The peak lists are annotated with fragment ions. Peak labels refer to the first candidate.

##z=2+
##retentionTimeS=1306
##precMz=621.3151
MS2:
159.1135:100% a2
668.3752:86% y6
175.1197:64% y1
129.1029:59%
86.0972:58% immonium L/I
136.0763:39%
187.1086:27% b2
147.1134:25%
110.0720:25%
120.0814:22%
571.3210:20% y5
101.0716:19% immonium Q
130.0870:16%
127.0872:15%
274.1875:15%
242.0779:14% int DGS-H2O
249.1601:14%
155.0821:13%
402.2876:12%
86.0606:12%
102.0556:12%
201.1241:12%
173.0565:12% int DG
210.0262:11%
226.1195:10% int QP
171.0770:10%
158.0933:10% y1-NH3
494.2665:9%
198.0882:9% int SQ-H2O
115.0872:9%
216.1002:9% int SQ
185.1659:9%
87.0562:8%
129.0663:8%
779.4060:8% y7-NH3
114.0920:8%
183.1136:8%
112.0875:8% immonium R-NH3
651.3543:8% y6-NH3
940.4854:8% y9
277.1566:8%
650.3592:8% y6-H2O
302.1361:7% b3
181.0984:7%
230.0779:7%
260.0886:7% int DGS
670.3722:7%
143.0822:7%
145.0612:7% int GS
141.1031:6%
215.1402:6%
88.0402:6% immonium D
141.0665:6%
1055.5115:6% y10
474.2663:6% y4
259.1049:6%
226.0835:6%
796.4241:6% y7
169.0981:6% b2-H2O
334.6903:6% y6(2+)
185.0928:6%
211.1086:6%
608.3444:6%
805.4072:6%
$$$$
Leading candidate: SVDGSQPPAIDR (0.99)
Modifications: none
Elemental formula: C51H84N16O20
Monoisotopic mass: 1240.6048 Da
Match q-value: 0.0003
Species: Cavia porcellus

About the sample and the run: The study's record names Rattus norvegicus and Cavia porcellus. The sample was digested using trypsin. These are HCD spectra acquired on Q Exactive.